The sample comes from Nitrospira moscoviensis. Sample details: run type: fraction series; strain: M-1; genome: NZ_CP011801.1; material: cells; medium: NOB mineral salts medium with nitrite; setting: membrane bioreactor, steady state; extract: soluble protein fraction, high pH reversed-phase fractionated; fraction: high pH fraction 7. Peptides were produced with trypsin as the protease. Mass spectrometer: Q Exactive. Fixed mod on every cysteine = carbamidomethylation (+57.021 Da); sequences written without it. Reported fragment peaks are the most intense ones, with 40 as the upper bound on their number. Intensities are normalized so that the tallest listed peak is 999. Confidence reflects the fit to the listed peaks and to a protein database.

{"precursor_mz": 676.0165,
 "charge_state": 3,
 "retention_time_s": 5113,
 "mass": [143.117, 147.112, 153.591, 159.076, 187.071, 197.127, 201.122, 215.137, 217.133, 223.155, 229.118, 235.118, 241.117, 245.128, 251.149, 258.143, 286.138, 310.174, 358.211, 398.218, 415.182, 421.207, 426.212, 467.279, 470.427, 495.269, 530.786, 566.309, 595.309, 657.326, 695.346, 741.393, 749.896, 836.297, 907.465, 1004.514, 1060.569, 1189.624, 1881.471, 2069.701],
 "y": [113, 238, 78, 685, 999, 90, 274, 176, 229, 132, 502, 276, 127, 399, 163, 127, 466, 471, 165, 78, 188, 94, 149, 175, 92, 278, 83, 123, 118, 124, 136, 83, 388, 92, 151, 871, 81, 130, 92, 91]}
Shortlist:
* DAVELPFLHPHLFAEYK [99%]
Modified residues: none
Formula: C98H140N22O25
Theoretical neutral mass: 2025.0360 Da
Cleavages seen: 9 of 16
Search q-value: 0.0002
Peaks accounted for:
147.112 y_1
159.076 a_2
187.071 b_2
201.122 int(VE-CO)
217.133 int(PF-CO)
223.155 int(LH-CO)
229.118 int(VE)
235.118 int(HP)
245.128 int(PF)
251.149 int(LH)
258.143 a_3
286.138 b_3
310.174 y_2
358.211 int(LPF)
398.218 int(FLH)
415.182 b_4
421.207 y_3-H2O
495.269 int(PFLH)
566.309 int(PHLFA)
657.326 y_5
695.346 int(PHLFAE)
749.896 y_12²⁺
907.465 y_7
1004.514 y_8